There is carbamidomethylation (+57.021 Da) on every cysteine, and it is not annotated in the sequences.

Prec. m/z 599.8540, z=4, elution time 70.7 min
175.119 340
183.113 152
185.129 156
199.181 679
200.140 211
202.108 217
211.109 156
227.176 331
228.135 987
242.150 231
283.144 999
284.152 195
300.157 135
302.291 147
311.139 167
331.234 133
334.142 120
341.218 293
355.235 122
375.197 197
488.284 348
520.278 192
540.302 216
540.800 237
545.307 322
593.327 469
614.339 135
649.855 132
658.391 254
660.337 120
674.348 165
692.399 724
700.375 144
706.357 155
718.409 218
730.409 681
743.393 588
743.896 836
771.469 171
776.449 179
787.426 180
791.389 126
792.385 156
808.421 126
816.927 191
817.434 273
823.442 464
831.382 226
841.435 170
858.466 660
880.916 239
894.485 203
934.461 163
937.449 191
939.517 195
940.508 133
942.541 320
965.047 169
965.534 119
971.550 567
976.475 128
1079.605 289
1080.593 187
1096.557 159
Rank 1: IIQLSVAHLLAQAVYNIHHKK
Estimated confidence: good, 90%
Molecular formula: C111H182N32O27 | Theoretical neutral mass: 2395.3852 Da | Share of listed intensity explained: 9% | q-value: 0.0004 | Organism: Ectocarpus siliculosus | Observed mass: 2395.387 Da | Stretches of unproven order: S5-V14, N16-K21
Peak labels:
mz,ion
199.181,a2
227.176,b2
939.517,y7
776.449,y6
965.047,y17(2+)
355.235,b3

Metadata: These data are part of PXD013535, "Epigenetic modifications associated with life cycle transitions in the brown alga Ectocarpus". This one is from Ectocarpus siliculosus. Sample details: strain: Ec32; material: histones from isolated nuclei; extract: acid-extracted histones, SDS-PAGE gel band, protease digest. Digestion: trypsin. The spectra come from Q Exactive HF-X, and fragmentation was by HCD.